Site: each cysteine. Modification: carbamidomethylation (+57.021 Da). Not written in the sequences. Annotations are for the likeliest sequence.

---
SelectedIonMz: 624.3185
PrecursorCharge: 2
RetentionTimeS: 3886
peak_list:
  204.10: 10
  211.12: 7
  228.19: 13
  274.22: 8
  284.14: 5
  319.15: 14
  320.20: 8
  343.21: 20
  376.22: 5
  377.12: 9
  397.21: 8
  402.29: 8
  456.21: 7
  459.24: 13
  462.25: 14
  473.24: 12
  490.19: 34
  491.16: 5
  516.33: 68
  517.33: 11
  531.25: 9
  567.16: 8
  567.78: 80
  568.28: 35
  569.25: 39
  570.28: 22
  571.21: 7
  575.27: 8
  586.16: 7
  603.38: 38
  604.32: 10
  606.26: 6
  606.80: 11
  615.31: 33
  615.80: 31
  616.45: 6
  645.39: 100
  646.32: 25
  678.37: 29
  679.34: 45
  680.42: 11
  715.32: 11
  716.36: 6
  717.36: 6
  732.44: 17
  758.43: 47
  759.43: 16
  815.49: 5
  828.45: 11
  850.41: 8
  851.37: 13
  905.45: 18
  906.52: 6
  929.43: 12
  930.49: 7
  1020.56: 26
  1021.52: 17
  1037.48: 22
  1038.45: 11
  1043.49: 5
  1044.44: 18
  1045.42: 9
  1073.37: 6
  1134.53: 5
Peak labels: {"274.22": "y2", "402.29": "y3", "459.24": "y4", "516.33": "y5", "645.39": "y6", "758.43": "y7", "905.45": "y8", "1020.56": "y9", "1134.53": "y10", "567.78": "y10^2+", "228.19": "b2", "343.21": "b3", "490.19": "b4", "603.38": "b5", "732.44": "b6", "211.12": "b2-NH3", "473.24": "b4-NH3", "715.32": "b6-NH3", "828.45": "b8-H2O", "462.25": "a4", "575.27": "a5", "615.31": "precursor-H2O^2+", "491.16": "b4 iso1", "517.33": "y5 iso1", "604.32": "b5 iso1", "646.32": "y6 iso1", "716.36": "b6-NH3 iso1", "759.43": "y7 iso1", "906.52": "y8 iso1", "1021.52": "y9 iso1"}
ID: LNDFIEGGQVR
Confidence: 99%
Other contenders: none
Modifications: none; Molecular formula: C54H86N16O18; Monoisotopic mass: 1246.6306 Da; Precursor mass error: -6.5 ppm; Matched intensity: 60%; Backbone bonds with an ion: 9 of 10; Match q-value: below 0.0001; Organism: Prymnesium parvum; Residues the ladder does not order: V10-R11

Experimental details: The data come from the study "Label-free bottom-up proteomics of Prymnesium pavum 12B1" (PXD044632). The sample material stems from Prymnesium parvum. The sample: strain: 12B1; material: lyophilized cell pellet; extract: tryptic peptides (urea/SDS lysate). For digestion, trypsin was used. Which instrument and fragmentation? Orbitrap Fusion and CID. Expect fragment mass errors of up to 0.5 m/z.